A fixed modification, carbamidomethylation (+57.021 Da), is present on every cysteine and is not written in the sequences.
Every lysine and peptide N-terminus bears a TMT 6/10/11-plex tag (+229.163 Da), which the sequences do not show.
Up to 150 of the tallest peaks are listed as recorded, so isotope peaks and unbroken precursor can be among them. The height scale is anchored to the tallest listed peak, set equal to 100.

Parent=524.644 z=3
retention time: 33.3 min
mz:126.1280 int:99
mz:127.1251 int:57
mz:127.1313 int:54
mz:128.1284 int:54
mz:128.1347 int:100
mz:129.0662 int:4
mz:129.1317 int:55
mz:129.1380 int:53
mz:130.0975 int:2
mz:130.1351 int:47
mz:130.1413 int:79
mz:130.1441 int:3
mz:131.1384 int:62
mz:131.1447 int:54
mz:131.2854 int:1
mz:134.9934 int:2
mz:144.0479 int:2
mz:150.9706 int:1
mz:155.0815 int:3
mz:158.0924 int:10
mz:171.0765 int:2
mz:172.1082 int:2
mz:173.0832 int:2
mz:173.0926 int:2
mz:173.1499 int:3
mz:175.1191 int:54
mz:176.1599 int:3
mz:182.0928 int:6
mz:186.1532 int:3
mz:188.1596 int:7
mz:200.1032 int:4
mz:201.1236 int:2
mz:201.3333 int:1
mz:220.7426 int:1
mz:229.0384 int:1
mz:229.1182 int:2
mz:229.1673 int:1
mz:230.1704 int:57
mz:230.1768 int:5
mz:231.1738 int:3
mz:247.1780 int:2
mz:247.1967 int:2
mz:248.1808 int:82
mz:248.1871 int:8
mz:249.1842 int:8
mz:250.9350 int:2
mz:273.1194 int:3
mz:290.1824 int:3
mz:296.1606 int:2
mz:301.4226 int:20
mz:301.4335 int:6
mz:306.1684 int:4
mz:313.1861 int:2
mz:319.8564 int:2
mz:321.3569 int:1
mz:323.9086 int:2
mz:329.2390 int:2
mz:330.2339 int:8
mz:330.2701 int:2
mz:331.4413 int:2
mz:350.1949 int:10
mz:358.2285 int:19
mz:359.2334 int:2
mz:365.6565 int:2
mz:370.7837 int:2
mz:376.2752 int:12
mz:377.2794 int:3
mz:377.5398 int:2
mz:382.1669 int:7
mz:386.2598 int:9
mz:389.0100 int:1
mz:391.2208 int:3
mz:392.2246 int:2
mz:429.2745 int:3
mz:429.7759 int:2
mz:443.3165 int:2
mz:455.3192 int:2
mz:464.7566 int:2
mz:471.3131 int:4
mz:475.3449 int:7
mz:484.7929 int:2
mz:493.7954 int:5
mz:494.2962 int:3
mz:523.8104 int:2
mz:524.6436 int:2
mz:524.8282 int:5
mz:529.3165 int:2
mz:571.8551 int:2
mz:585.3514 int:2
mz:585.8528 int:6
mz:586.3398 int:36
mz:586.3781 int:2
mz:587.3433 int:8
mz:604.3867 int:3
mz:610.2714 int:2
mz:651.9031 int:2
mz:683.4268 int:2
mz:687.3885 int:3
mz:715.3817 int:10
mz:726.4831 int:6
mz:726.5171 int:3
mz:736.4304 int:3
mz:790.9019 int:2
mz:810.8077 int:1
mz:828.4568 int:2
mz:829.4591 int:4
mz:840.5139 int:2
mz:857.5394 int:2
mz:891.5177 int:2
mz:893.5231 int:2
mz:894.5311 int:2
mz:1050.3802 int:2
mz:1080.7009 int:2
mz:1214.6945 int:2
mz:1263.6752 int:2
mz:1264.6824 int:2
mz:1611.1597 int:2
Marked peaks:
ion	m/z
y1	175.1191
y5	857.5394
y5^2	429.2745
y6^2	493.7954
y8	1214.6945
b1	358.2285
b2	471.3131
b3	586.3398
b4	715.3817
b6^2	585.3514
y1-NH3	158.0924
y2-NH3	273.1194
y5-NH3	840.5139
y6-H2O^2	484.7929
a1	330.2339
a2	443.3165
a4	687.3885
p^3	524.6436
int KLD	586.3781
int PKLD	683.4268
whole tag	230.1704
tag reporter	126.1280
tag reporter	127.1251
tag reporter	127.1313
tag reporter	128.1284
tag reporter	128.1347
tag reporter	129.1317
tag reporter	129.1380
tag reporter	130.1351
tag reporter	130.1413
tag reporter	130.1441
tag reporter	131.1384
tag reporter	131.1447
whole tag+i	231.1738
b1+i	359.2334
y5^2+i	429.7759
y6^2+i	494.2962
b3+i	587.3433
Putative peptide: QLDEPKLDR
Confidence in the match: confident
Chemical formula: C63[13C]8H120N16[15N]2O21
Calculated mass: 1570.9085 Da
Intensity explained: 74%
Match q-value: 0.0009
From protein: Eukaryotic translation initiation factor 4B (Eif4b, Q8BGD9)
Protein positions: 390-398
Organism: Mus musculus
Precursor neutral mass: 1570.910 Da

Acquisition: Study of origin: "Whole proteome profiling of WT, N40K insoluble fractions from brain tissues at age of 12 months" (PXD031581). Sample species: Mus musculus. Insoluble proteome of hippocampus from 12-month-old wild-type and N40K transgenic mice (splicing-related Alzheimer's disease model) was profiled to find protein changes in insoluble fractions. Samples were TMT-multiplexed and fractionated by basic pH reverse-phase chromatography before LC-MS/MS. Conditions of this sample: run type: fraction series; material: hippocampus; time: 12 months of age; extract: RIPA-insoluble fraction (8 M urea, 2% SDS); tmt mix: wild type and N40K transgenic; fraction: 34. The enzyme used for digestion was trypsin. The peptide ions were fragmented by HCD; the mass spectrometer was Q Exactive HF.